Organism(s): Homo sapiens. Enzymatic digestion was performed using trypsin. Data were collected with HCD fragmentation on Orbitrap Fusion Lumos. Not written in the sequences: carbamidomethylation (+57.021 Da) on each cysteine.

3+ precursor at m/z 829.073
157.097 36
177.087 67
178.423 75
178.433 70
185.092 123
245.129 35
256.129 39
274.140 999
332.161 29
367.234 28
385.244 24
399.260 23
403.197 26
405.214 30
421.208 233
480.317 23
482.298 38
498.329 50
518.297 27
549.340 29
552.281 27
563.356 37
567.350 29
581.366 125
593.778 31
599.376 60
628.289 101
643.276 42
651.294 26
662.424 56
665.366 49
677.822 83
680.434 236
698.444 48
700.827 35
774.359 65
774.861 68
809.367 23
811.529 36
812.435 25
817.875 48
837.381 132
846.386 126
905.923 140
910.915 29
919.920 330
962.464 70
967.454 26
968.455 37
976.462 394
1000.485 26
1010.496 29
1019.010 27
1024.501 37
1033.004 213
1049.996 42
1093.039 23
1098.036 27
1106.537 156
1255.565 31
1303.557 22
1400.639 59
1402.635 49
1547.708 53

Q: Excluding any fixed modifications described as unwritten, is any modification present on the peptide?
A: Yes; formylation on S12.

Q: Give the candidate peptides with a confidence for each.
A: KGHIYQGSEADS[Formyl]VFSGFLIFPSA, probability 0.85

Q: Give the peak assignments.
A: y3 at 274.140, b18^2+ at 976.462, b17^2+ at 919.920, y4 at 421.208, b19^2+ at 1033.004, b20^2+ at 1106.537, b16-H2O^2+ at 837.381, b16^2+ at 846.386, internal PS at 185.092, b14^2+ 13C at 774.861, y2 at 177.087, b14^2+ at 774.359, b13 at 1400.639, b14 at 1547.708, b15^2+ at 817.875, y3-H2O at 256.129, internal PS-CO at 157.097, internal FP at 245.129, b13^2+ at 700.827, b11^2+ at 593.778, internal IYQ at 405.214, b17-H2O^2+ at 910.915, internal FPS at 332.161, b9 at 1000.485, b12^2+ at 651.294, b18-H2O^2+ at 967.454, y4-H2O at 403.197, b15-NH3^2+ at 809.367

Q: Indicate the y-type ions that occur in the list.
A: y2, y3 and y4.

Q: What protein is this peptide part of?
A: Complement C1q subcomponent subunit A (C1QA, P02745), residues 223 to 245.

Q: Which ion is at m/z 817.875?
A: mz=817.875; ion=b15^2+; description=the first 15 residues (KGHIYQGSEADSVFS), charge 2+